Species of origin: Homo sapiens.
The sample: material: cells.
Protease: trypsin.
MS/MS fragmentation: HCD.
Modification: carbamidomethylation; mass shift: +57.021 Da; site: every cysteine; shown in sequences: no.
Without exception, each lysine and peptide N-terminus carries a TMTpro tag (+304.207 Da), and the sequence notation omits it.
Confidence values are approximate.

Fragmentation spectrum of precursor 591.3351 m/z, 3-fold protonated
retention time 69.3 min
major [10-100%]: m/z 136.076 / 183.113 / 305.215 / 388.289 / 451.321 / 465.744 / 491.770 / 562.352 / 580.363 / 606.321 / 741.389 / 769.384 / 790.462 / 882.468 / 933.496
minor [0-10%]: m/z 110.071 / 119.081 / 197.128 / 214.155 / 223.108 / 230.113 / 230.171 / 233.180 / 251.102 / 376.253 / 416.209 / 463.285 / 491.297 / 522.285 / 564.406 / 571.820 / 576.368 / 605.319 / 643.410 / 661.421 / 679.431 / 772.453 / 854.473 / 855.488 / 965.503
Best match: WDYLT[Dehydrated]QVEK, probability 90%
Chemical formula: C71[13C]14H128N14[15N]4O22
Bonds covered: 8 of 8
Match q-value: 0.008
Protein: Calcyclin-binding protein (CACYBP, Q9HB71)
Taxon: Homo sapiens
Measured neutral mass: 1770.983 Da
Order not shown by the fragments: none
Labelled peaks: 136.076 -> Imm-Y; 197.128 -> internal-LT[Dehydrated]; 305.215 -> tag ion; 451.321 -> y(1)+; 491.297 -> b(1)+; 562.352 -> y(2)-H2O+; 580.363 -> y(2)+; 606.321 -> b(2)+; 661.421 -> y(3)-H2O+; 679.431 -> y(3)+; 741.389 -> a(3)+; 769.384 -> b(3)+; 790.462 -> y(4)-NH3+; 854.473 -> a(4)+; 882.468 -> b(4)+; 965.503 -> b(5)+